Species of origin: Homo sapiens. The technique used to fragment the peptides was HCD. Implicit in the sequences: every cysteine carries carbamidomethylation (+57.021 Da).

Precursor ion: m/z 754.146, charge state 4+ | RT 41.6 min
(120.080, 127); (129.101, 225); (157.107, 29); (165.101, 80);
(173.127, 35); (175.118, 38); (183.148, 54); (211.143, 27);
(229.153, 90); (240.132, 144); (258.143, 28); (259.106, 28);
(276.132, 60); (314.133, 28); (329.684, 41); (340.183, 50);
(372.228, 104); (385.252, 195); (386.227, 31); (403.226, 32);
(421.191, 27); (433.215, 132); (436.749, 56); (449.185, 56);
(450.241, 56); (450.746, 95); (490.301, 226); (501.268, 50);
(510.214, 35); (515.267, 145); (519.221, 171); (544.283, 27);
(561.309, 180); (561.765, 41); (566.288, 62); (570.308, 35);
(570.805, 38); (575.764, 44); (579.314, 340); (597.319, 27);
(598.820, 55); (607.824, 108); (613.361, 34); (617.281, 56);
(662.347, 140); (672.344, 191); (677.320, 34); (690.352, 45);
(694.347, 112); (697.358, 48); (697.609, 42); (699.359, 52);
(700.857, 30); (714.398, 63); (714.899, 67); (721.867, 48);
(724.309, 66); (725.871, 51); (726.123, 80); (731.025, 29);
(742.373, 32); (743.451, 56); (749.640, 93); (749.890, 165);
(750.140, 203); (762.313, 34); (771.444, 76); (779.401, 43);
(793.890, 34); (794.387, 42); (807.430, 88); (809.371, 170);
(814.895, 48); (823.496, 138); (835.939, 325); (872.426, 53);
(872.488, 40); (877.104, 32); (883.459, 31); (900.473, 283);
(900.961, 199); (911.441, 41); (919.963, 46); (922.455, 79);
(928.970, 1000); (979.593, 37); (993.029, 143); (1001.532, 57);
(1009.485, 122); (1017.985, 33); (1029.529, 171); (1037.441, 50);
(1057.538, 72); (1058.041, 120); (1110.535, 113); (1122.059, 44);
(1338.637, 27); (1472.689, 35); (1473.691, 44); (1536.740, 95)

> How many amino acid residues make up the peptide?
It contains 26 residues.

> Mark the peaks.
y2 +PI at 229.15 | y3 +R at 385.25 | y5 +ID at 613.36 | y7 +PI at 823.50 | y8 +R at 979.59 | y8(2+) at 490.30 | y12(2+) at 714.40 | y14(2+) +GE at 807.43 | y15(2+) +G at 835.94 | y17(2+) +GE at 928.97 | y18(3+) +K at 662.35 | y19(2+) +E at 1057.54 | y20(2+) +E at 1122.06 | b3 +RFE at 433.22 | b4 +K at 561.31 | b5(2+) +P at 329.68 | b6 +L at 771.44 | b6(2+) at 386.23 | b7(2+) +E at 450.75 | b8 +E at 1029.53 | b8(2+) at 515.27 | b9(2+) +K at 579.31 | b10(2+) +G at 607.82 | b11(2+) +E at 672.34 | b12(2+) +G at 700.86 | b14(2+) +GE at 793.89 | b18(2+) at 1017.99 | b19(3+) +R at 731.03 | b23(3+) at 877.10 | y2-H2O at 211.14 | y17-H2O(2+) at 919.96 | b4-NH3 at 544.28 | b7-NH3 at 883.46 | b9-H2O(2+) at 570.31 | b9-NH3(2+) at 570.81 | b10-H2O(2+) at 598.82 | a6 at 743.45 | a8 at 1001.53 | precursor-H2O(4+) at 749.64 | precursor-NH3(4+) at 749.89 | internal EK-H2O at 240.13 | internal EK at 258.14 | internal PLE at 340.18 | internal PLEEK at 597.32 | F immonium at 120.08 | y12(2+) iso1 at 714.90 | precursor-NH3(4+) iso1 at 750.14 | b14(2+) iso1 at 794.39 | y19(2+) iso1 at 1058.04

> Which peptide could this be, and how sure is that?
RFEKPLEEKGEGGEFSVDRPIIDRPI
Match confidence: firm, 99%
Not ruled out: none

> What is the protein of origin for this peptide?
SERPINE1 mRNA-binding protein 1 (SERBP1, Q8NC51), residues 137 to 162.

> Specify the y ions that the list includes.
y2, y3, y5, y7, y8, y12, y14, y15, y17, y18, y19 and y20.

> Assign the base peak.
It is y17(2+) at m/z 928.970: the last 17 residues (GEGGEFSVDRPIIDRPI), charge 2+.